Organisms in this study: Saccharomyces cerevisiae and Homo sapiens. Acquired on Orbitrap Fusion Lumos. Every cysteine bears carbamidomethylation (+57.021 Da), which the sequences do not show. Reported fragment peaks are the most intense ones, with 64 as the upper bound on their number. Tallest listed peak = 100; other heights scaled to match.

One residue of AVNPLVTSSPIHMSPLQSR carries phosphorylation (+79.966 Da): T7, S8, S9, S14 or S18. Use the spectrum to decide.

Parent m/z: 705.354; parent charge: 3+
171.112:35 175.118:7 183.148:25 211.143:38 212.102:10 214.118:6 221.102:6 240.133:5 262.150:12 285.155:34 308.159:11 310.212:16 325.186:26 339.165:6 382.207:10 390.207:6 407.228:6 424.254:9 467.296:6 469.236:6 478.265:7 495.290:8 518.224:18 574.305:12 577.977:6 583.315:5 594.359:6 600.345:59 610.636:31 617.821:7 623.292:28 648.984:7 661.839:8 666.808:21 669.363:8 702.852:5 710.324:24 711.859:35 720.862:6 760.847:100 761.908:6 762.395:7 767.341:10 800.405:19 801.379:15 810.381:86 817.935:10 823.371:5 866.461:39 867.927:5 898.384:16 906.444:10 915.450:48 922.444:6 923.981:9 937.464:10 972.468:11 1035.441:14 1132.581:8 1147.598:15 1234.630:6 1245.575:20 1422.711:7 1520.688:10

y(2) at 262.150 and y(3) at 390.207: consistent with S14, not with S18. Take y(8)(2+) at 518.224, y(10)(2+) at 623.292 and y(10) at 1245.575: this evidence fits S14 and not S9. The ion evidence from y(10)(2+) at 623.292, y(11)(2+) at 666.808 and y(10) at 1245.575 matches a modified S14 and not a modification on S8. Result: site S14, AVNPLVTSSPIHMS(ph)PLQSR.

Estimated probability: 99%
Peak identities: {"y(1)": 175.118, "y(2)": 262.150, "y(3)": 390.207, "y(5)": 600.345, "y(6)": 767.341, "y(7)": 898.384, "y(8)": 1035.441, "y(8)(2+)": 518.224, "y(10)": 1245.575, "y(10)(2+)": 623.292, "y(11)(2+)": 666.808, "y(12)(2+)": 710.324, "y(13)": 1520.688, "y(13)(2+)": 760.847, "y(14)(2+)": 810.381, "y(16)(2+)": 915.450, "y(16)(3+)": 610.636, "y(17)(2+)": 972.468, "b(2)": 171.112, "b(3)": 285.155, "b(4)": 382.207, "b(5)": 495.290, "b(6)": 594.359, "y(5)-NH3": 583.315, "y(6)-H3PO4": 669.363, "y(7)-H3PO4": 800.405, "y(8)-H3PO4": 937.464, "y(8)-H3PO4(2+)": 469.236, "y(10)-H3PO4": 1147.598, "y(10)-H3PO4(2+)": 574.305, "y(11)-H3PO4": 1234.630, "y(11)-H3PO4(2+)": 617.821, "y(13)-H3PO4": 1422.711, "y(13)-H3PO4(2+)": 711.859, "y(14)-H2O(2+)": 801.379, "y(15)-H3PO4(2+)": 817.935, "y(16)-H3PO4(2+)": 866.461, "y(16)-H2O(2+)": 906.444, "b(5)-NH3": 478.265, "a(5)": 467.296, "int(PL-CO)": 183.148, "int(PL)": 211.143, "int(NP)": 212.102, "int(VN)": 214.118, "int(PLV)": 310.212, "int(NPL)": 325.186, "int(VNPL)": 424.254}